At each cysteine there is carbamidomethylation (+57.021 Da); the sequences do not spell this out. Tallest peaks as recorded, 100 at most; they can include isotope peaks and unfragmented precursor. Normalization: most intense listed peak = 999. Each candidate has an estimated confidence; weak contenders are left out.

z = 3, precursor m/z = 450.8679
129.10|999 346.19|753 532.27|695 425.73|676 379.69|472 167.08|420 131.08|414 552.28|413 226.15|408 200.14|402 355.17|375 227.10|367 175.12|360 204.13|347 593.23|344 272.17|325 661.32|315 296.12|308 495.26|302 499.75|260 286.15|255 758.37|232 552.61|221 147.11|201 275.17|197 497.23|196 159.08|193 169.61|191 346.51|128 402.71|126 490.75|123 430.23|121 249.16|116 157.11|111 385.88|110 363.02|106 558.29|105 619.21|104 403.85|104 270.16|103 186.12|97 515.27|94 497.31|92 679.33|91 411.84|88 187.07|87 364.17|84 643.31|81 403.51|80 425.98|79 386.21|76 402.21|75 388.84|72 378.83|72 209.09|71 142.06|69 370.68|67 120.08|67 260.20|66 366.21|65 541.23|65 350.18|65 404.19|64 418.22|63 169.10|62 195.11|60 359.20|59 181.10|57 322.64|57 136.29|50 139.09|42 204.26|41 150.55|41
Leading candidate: KAS(+79.97)PEPEGEAAGK (firm, 99%)
Modified residues: phosphorylation on S3 | Monoisotopic mass: 1349.5864 Da | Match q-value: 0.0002 | Protein: Interferon regulatory factor 2-binding protein 1 (IRF2BP1, Q8IU81) | Location: 382-394 | Stretches of unproven order: K1-A2, S3-E5, G8-A10
Assigned peaks: 147.11 y1 +K | 204.13 y2 +G | 275.17 y3 +A | 532.27 y6 +GEA | 661.32 y7 +E | 758.37 y8 +P | 379.69 y8^2+ | 200.14 b2 +KA | 593.23 b5 +S(+79.97)PE | 129.10 y1-H2O | 186.12 y2-H2O | 643.31 y7-H2O | 322.64 y7-NH3^2+ | 370.68 y8-H2O^2+ | 366.21 b4-H3PO4 | 495.26 b5-H3PO4

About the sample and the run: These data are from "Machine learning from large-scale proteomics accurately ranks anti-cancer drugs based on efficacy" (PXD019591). Taxon: Homo sapiens. Proteomic and phosphoproteomic profiling of a panel of AML, esophageal and hepatocellular carcinoma cell lines, each grown in three independent cultures, to train a machine learning model that ranks anti-cancer drugs by efficacy. Runs are basal profiles without drug treatment. Sample details: material: cancer cell line. Digestion of the proteins employed trypsin. Spectrometer: Q Exactive Plus.